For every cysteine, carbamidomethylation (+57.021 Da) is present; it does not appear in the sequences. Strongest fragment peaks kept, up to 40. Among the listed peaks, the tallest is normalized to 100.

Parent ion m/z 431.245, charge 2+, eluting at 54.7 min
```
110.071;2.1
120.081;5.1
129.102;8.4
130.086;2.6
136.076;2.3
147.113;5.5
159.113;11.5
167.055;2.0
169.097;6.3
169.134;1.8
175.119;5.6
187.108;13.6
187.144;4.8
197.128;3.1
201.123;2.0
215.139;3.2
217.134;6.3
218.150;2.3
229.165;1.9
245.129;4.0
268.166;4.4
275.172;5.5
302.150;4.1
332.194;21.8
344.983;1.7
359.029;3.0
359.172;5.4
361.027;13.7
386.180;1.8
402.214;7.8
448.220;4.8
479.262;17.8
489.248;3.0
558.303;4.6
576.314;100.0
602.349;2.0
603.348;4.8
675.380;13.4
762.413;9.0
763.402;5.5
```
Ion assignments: 120.081 immonium F, 129.102 y1-H2O, 130.086 y1-NH3, 147.113 y1, 159.113 a2, 169.097 b2-H2O, 169.134 VP-CO internal, 187.108 b2, 197.128 VP internal, 201.123 y2-NH3, 217.134 PF-CO internal, 218.150 y2, 245.129 PF internal, 268.166 b3-H2O, 275.172 y3, 302.150 PFG internal, 332.194 y4, 359.172 PFGG internal, 479.262 y5, 576.314 y6, 675.380 y7, 762.413 y8
Assignment: VSVPFGGAK
Posterior probability: 0.99
Mods: none; Chemical formula: C40H64N10O11; Monoisotopic mass: 860.4756 Da; Backbone bonds with an ion: 8 of 8; Source protein: Glutamate dehydrogenase (g.30546, A0A1B6F7Z4); Protein positions: 160-168

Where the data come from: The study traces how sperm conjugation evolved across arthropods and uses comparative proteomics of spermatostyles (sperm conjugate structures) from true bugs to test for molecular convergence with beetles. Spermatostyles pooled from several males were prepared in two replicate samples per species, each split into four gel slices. Sample details: organism: Cuerna striata; material: spermatostyles (pooled from several males); extract: SDS-PAGE gel slice, in-gel tryptic digest; fraction: gel slice 2. Protein digestion was performed with trypsin. Data were collected on Orbitrap Fusion Lumos.